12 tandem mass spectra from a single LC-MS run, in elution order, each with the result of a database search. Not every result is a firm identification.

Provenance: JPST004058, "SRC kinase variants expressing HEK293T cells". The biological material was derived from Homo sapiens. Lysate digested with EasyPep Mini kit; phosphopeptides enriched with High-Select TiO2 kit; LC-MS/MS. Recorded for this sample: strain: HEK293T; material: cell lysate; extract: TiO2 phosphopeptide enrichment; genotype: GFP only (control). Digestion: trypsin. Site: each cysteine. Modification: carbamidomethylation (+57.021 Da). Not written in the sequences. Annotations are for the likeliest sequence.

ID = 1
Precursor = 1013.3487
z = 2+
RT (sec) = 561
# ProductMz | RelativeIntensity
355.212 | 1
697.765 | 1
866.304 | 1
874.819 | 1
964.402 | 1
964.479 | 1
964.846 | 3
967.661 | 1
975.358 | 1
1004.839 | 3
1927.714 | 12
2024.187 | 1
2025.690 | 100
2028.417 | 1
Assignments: [(355.21, "y3"), (697.77, "y13++"), (1004.84, "p-NH3++"), (2025.69, "p")]
Possible sequences:
* Y[Phospho]DEGSGGS[Phospho]GDEGRDEAHK - 0.30
* YDEGS[Phospho]GGS[Phospho]GDEGRDEAHK - 0.25

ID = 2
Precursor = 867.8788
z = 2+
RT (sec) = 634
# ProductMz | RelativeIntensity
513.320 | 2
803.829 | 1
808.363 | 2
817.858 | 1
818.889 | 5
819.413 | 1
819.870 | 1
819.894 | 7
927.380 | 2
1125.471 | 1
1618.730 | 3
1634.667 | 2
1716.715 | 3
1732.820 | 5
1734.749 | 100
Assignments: [(513.32, "y4"), (803.83, "y13++"), (808.36, "y6"), (818.89, "p-H3PO4++"), (927.38, "b8"), (1734.75, "p")]
Possible sequences:
* KEESHSNDQS[Phospho]PQIR - 0.60

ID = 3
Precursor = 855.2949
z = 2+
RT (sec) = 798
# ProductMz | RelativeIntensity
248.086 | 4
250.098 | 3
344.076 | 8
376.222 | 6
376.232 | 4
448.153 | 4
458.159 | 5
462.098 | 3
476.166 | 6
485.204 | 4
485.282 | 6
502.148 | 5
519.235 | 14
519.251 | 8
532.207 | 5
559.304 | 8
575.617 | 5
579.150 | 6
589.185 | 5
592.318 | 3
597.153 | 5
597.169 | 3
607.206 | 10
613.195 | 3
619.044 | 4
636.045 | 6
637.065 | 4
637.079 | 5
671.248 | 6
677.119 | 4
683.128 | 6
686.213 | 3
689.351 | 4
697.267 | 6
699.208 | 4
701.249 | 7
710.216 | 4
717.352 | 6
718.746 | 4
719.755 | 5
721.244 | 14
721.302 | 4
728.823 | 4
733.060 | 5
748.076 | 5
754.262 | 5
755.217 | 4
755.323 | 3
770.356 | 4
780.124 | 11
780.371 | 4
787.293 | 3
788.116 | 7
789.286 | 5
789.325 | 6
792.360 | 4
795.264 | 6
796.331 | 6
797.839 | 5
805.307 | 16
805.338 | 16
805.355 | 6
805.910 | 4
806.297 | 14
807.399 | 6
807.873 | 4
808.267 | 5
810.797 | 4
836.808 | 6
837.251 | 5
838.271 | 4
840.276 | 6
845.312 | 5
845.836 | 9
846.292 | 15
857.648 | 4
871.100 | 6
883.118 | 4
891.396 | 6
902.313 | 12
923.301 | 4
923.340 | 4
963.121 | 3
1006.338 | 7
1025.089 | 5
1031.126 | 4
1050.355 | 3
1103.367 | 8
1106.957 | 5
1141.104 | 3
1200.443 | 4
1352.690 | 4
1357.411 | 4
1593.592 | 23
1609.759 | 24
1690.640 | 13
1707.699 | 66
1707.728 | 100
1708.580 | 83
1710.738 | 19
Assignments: [(458.16, "b5-H2O"), (476.17, "b5"), (519.24, "y4"), (589.19, "b6-H2O"), (607.21, "b6"), (718.75, "y12++"), (721.24, "b7"), (754.26, "y13++"), (787.29, "y6"), (806.30, "p-H3PO4++"), (808.27, "b8"), (846.29, "p-H2O++"), (902.31, "y7"), (923.30, "b9"), (1006.34, "b10-H2O"), (1103.37, "y9"), (1357.41, "b13-H2O")]
Possible sequences:
* SDASDMNSDTS[Phospho]PSCR - 0.90
* SDASDMNSDT[Phospho]SPSCR - 0.10
Modifications: phosphorylation on S11; Precursor error: +2.7 ppm; Share of listed intensity explained: 16%; Backbone bonds with an ion: 8 of 14; Protein: Proline and serine-rich protein 2 (PROSER2, Q86WR7); Protein positions: 8-22; Order taken from the database: S1-D2, S4-D5, T10-S11, P12-R15

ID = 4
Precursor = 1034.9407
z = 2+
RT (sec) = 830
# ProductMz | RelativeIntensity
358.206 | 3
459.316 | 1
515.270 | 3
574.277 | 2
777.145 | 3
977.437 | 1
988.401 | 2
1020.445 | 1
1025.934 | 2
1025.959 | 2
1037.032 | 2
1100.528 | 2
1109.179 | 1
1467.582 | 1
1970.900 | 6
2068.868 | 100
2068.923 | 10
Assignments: [(358.21, "y3"), (574.28, "y5"), (977.44, "y18++"), (1025.93, "p-H2O++"), (1100.53, "y10"), (1467.58, "y13"), (2068.87, "p")]
Possible sequences:
* DSPSKSS[Phospho]AEAQTPEDTPNK - 0.45
* DS[Phospho]PSKSSAEAQTPEDTPNK - 0.15
* DSPSKSSAEAQT[Phospho]PEDTPNK - 0.15
* DSPSKS[Phospho]SAEAQTPEDTPNK - 0.05

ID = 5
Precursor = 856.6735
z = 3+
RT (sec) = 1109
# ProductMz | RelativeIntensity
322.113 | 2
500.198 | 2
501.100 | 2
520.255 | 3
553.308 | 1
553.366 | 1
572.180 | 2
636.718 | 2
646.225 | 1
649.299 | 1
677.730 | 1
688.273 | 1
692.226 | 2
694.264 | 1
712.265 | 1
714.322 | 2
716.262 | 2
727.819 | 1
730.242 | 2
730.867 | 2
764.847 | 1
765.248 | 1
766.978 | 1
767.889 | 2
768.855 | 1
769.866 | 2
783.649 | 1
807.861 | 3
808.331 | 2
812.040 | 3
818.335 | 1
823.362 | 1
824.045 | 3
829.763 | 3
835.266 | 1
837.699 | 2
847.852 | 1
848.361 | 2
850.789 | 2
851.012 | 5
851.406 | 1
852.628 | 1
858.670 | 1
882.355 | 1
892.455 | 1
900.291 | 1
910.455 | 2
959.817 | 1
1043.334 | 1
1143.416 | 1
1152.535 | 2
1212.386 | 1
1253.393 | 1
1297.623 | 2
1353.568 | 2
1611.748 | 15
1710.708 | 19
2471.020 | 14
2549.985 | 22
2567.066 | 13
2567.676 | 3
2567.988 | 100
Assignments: [(520.26, "y8++"), (553.31, "y4"), (649.30, "y10++"), (716.26, "b12-H3PO4++"), (765.25, "b12++"), (829.76, "b13++"), (892.46, "y7-H2O"), (910.46, "y7"), (1253.39, "b10-H2O"), (2567.99, "p")]
Possible sequences:
* EDRENS[Phospho]DDTEEEEEEVSYKR - 0.50
* EDRENSDDT[Phospho]EEEEEEVSYKR - 0.05

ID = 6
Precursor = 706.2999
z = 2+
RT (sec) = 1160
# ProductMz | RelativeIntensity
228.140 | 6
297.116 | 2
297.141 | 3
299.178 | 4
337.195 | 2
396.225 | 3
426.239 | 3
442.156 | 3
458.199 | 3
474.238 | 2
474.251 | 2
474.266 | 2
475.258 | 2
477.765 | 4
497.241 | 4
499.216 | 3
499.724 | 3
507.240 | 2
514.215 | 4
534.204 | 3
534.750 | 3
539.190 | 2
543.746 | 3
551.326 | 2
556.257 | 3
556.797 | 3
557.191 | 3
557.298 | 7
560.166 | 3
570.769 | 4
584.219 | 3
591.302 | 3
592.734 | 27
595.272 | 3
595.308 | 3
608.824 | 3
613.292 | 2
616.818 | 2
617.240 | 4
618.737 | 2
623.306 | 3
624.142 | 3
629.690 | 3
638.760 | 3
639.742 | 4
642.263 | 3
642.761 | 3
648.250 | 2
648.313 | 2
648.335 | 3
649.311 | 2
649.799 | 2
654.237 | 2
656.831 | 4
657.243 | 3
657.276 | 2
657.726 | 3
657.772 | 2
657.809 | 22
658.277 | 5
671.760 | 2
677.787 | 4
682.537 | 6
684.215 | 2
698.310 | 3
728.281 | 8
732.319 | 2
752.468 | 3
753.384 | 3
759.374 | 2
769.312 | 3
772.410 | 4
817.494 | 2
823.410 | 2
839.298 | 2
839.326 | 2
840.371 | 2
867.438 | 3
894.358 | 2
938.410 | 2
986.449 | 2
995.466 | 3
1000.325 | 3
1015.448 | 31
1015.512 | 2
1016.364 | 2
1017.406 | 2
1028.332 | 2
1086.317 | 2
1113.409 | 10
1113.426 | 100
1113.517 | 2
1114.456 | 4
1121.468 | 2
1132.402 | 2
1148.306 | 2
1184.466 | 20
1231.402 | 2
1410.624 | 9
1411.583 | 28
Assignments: [(396.23, "b5"), (474.25, "y4"), (543.75, "y10-H3PO4++"), (556.26, "b6"), (584.22, "y10-NH3++"), (592.73, "y10++"), (642.26, "y11++"), (642.76, "y11++ isotope"), (677.79, "y12++"), (728.28, "y6"), (840.37, "b9-H3PO4"), (1015.45, "y9-H3PO4"), (1016.36, "y8"), (1113.43, "y9"), (1184.47, "y10"), (1411.58, "p")]
Possible sequences:
* GAVAPCQSS[Phospho]PMAR - 0.70
* GAVAPCQS[Phospho]SPMAR - 0.30
Protein: Myb/SANT-like DNA-binding domain-containing protein 7 (MSANTD7, A0A1W2PQ72); Protein positions: 205-217

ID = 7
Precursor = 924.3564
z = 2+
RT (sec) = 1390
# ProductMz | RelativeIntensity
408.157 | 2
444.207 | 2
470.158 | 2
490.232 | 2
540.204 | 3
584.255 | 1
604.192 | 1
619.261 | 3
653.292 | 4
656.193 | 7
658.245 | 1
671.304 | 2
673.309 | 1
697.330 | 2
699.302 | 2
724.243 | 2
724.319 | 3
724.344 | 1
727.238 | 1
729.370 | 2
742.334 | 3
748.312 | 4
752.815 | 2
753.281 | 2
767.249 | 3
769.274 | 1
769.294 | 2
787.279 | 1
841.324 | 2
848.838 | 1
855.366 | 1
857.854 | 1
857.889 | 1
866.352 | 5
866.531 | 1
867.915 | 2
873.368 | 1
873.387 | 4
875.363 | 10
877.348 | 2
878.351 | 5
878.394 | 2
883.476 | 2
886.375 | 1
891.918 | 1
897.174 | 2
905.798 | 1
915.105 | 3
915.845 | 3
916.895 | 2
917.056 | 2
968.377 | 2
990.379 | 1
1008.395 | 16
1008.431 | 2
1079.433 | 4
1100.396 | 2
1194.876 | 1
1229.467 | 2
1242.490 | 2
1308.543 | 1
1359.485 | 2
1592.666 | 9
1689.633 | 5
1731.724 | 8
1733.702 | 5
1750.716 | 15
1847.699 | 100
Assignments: [(656.19, "b6"), (671.30, "b7-H3PO4"), (742.33, "b8-H3PO4"), (748.31, "y6"), (752.82, "y13-H3PO4++"), (769.27, "b7"), (875.36, "p-H3PO4++"), (877.35, "y7"), (915.85, "p-NH3++"), (990.38, "y8-H2O"), (1008.40, "y8"), (1079.43, "y9"), (1100.40, "b10"), (1689.63, "y14"), (1847.70, "p")]
Possible sequences:
* ASSS[Phospho]QDLAMEEEEEGR - 0.90
* ASS[Phospho]SQDLAMEEEEEGR - 0.05
Modifications: phosphorylation on S4; Precursor error: +2.9 ppm; Share of listed intensity explained: 55%; Backbone bonds with an ion: 6 of 15; Protein: Period circadian protein homolog 1 (PER1, O15534); Protein positions: 1260-1275; Order taken from the database: A1-S2, S3-D6, E11-R16

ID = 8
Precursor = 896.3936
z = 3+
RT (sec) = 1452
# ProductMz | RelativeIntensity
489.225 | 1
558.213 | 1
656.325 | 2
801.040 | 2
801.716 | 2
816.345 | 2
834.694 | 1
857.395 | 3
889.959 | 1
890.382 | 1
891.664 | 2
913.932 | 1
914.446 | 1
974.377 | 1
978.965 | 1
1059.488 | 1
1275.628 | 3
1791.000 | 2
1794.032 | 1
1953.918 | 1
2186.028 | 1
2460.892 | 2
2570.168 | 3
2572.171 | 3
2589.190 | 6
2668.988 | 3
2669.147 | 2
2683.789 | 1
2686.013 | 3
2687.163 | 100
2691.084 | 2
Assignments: [(656.33, "y12++"), (857.40, "y16++"), (890.38, "p-H2O+++"), (913.93, "y17++"), (974.38, "b8"), (2687.16, "p")]
Possible sequences:
* TS[Phospho]SFTEQLDEGTPNRENASTHASK - 0.20
* TSS[Phospho]FTEQLDEGTPNRENASTHASK - 0.20
* T[Phospho]SSFTEQLDEGTPNRENASTHASK - 0.10
* TSSFT[Phospho]EQLDEGTPNRENASTHASK - 0.05

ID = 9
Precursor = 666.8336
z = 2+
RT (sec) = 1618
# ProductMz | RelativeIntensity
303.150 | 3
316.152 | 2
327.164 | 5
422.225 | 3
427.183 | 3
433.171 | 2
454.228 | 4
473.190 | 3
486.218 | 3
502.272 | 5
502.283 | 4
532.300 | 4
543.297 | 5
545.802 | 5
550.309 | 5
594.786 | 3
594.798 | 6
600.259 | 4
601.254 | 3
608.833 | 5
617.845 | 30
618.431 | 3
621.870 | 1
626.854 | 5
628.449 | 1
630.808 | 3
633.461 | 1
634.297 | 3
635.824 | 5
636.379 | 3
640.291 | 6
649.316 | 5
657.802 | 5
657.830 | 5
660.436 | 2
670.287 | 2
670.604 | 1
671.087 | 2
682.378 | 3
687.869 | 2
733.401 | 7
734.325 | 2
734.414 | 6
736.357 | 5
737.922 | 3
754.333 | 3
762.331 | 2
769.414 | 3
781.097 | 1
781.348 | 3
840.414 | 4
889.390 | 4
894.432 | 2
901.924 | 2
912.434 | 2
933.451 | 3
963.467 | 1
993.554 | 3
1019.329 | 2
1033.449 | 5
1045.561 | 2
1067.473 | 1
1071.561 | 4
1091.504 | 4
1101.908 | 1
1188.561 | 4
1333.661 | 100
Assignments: [(303.15, "b2-NH3"), (422.23, "y4"), (502.28, "b4-H3PO4"), (600.26, "b4"), (617.85, "p-H3PO4++"), (657.83, "p-H2O++"), (733.40, "y7"), (1067.47, "b9-H2O")]
Possible sequences:
* YRLS[Phospho]PTLSSTK - 0.60

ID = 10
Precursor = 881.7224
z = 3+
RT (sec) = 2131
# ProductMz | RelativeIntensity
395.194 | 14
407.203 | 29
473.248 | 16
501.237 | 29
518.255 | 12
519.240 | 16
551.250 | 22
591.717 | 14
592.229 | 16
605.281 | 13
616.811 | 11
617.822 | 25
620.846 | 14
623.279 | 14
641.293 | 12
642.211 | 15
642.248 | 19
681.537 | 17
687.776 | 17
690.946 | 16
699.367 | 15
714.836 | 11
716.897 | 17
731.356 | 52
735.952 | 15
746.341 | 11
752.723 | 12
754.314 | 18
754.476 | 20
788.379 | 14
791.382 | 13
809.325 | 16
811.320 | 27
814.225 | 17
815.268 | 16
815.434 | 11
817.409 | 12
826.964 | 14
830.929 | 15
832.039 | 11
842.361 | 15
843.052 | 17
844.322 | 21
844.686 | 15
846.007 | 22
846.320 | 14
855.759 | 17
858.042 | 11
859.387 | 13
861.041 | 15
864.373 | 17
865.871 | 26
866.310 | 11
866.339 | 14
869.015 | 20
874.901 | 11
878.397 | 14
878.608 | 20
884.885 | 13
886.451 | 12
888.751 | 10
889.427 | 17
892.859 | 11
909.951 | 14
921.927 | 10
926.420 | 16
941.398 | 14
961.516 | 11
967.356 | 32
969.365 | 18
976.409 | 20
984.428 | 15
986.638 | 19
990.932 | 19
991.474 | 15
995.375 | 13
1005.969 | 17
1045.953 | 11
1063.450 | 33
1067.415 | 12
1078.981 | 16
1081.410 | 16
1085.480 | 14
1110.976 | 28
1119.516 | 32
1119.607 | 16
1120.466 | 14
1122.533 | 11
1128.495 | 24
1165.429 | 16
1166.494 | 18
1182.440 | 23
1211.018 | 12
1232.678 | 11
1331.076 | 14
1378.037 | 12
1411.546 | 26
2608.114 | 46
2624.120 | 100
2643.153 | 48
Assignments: [(407.20, "y3"), (518.26, "b5"), (591.72, "y9++"), (605.28, "b6"), (642.25, "y10++"), (754.31, "y12-NH3++"), (859.39, "b9-H2O"), (866.31, "y6"), (967.36, "y7"), (984.43, "y16++"), (1063.45, "y18++"), (1081.41, "y8"), (1119.52, "b11"), (1165.43, "y9-NH3"), (1182.44, "y9"), (1411.55, "y11"), (2643.15, "p")]
Possible sequences:
* TSSLESASNIELQTTNTSY[Phospho]EEMK - 0.95
Modifications: phosphorylation on Y19; Precursor error: +5.6 ppm; Share of listed intensity explained: 20%; Backbone bonds with an ion: 11 of 22; Protein: Lipopolysaccharide-responsive and beige-like anchor protein (LRBA, P50851); Protein positions: 998-1020; Order taken from the database: T1-E5, S8-E11, S18-E20, E21-K23

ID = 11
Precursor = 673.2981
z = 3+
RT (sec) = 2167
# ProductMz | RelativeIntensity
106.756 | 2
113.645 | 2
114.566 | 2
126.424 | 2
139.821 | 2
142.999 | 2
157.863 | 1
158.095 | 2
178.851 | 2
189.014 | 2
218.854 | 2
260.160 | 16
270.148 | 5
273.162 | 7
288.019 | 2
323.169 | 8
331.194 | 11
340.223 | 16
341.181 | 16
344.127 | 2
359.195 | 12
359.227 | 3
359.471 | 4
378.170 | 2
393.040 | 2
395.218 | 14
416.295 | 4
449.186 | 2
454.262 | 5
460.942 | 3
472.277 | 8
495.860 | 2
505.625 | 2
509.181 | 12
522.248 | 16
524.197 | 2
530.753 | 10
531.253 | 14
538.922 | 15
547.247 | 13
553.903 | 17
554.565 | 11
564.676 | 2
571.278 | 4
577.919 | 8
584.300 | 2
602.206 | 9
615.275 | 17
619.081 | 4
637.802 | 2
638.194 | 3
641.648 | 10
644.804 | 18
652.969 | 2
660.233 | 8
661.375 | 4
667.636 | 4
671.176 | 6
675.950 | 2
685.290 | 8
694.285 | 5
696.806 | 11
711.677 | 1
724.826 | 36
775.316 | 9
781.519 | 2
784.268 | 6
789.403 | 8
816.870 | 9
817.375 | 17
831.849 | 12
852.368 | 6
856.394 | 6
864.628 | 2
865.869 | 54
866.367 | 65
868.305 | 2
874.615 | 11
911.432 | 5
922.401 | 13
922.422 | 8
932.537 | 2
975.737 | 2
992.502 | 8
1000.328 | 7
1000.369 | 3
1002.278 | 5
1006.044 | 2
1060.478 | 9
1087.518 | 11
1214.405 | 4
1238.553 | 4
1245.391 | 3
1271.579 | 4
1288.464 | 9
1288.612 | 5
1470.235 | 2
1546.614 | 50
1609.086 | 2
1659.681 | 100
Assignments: [(158.10, "y1-NH3"), (260.16, "a3"), (270.15, "b3-H2O"), (341.18, "b4-H2O"), (359.20, "b4"), (416.30, "y3"), (454.26, "b5-H2O"), (472.28, "b5"), (530.75, "y9-H3PO4++"), (615.28, "y15+++"), (644.80, "y11-H3PO4++"), (685.29, "y11-NH3++"), (724.83, "y12-H3PO4++"), (789.40, "y6"), (816.87, "y14-H3PO4++"), (817.38, "y14-H3PO4++ isotope"), (865.87, "y14++"), (866.37, "y14++ isotope"), (922.40, "b16++"), (1060.48, "y9-H3PO4"), (1288.61, "y11-H3PO4"), (1546.61, "y12"), (1659.68, "y13")]
Possible sequences:
* SSLALCLDS[Phospho]DSEDELKR - 0.60
* SSLALCLDSDS[Phospho]EDELKR - 0.40
Protein: Ubiquitin carboxyl-terminal hydrolase 37 (USP37, Q86T82); Protein positions: 642-658

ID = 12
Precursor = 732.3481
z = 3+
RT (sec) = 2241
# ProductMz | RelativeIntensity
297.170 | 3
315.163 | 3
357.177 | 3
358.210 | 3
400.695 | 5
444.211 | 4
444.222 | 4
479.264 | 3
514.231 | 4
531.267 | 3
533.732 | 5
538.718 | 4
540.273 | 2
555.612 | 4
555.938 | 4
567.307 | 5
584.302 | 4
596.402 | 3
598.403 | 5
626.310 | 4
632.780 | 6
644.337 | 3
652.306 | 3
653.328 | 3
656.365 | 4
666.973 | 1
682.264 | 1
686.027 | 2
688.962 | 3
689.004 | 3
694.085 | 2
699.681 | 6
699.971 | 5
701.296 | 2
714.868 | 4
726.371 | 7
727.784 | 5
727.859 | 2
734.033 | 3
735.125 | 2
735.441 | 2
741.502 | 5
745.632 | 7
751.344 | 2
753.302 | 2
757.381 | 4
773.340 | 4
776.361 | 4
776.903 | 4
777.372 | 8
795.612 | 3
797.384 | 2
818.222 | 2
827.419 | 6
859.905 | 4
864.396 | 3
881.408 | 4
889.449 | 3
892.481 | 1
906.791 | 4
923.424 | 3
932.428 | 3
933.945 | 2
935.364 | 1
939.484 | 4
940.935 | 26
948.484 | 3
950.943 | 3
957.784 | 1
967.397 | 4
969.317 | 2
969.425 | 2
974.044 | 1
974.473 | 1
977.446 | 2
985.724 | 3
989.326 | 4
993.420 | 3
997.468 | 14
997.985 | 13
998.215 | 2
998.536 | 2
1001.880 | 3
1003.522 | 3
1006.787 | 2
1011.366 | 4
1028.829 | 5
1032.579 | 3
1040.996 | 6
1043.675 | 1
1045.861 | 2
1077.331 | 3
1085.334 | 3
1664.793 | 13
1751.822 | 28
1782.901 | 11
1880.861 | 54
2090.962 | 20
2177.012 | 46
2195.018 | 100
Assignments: [(315.16, "b3"), (358.21, "y4"), (444.21, "b4"), (584.30, "y6"), (626.31, "b6-H2O"), (632.78, "y11++"), (644.34, "b6"), (653.33, "y7-H3PO4"), (699.68, "p-H3PO4+++"), (757.38, "b14-H3PO4++"), (776.36, "y14++"), (827.42, "y16-H3PO4++"), (864.40, "y8"), (932.43, "y17-NH3++"), (940.94, "y17++"), (948.48, "y18-H3PO4++"), (993.42, "y9"), (997.47, "y18++"), (1041.00, "y19++"), (1664.79, "y15"), (1751.82, "y16"), (1782.90, "y17-H3PO4"), (1880.86, "y17"), (2195.02, "p")]
Possible sequences:
* NSLESISSIDRELS[Phospho]PEGPGK - 0.99
Modifications: phosphorylation on S14; Precursor error: +3.2 ppm; Share of listed intensity explained: 50%; Backbone bonds with an ion: 11 of 19; Protein: Protein scribble homolog (SCRIB, Q14160); Protein positions: 1219-1238; Order taken from the database: S7-I9, D10-R11, L13-S14, P15-E16, G17-K20